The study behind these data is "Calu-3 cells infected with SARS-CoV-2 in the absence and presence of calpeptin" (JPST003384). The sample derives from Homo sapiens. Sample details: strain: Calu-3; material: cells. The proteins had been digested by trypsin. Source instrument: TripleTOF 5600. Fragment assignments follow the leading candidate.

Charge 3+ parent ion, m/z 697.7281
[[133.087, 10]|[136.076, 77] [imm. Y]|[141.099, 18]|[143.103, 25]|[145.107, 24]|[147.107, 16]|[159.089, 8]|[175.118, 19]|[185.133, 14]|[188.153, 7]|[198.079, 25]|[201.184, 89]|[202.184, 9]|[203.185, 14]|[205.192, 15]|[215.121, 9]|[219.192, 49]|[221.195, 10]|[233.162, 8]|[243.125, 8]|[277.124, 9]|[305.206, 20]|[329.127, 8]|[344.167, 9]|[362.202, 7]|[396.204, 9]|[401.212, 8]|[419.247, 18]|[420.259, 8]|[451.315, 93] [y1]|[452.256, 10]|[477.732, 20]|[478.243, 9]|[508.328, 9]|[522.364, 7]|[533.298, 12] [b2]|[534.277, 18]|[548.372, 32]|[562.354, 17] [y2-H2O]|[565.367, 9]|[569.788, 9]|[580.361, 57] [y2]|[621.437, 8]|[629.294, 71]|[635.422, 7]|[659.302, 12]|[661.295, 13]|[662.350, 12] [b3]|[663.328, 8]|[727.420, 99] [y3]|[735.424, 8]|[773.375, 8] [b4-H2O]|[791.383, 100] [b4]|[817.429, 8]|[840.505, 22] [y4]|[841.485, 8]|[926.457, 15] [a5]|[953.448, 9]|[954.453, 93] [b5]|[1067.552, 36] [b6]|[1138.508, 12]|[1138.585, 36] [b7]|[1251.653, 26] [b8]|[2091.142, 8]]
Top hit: [iTRAQ8plex]-NNEEYLALIFEK[iTRAQ8plex] - highly likely
Mods: an iTRAQ 8-plex tag on the N-terminus and an iTRAQ 8-plex tag on K12
Calculated mass: 2090.1509 Da
Mass error: +5.5 ppm
Share of listed intensity explained: 48%
Backbone bonds with an ion: 10 of 11
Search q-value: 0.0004
Protein match: Sulfhydryl oxidase 1 (QSOX1, O00391)
Species: Homo sapiens
Order taken from the database: N1-N2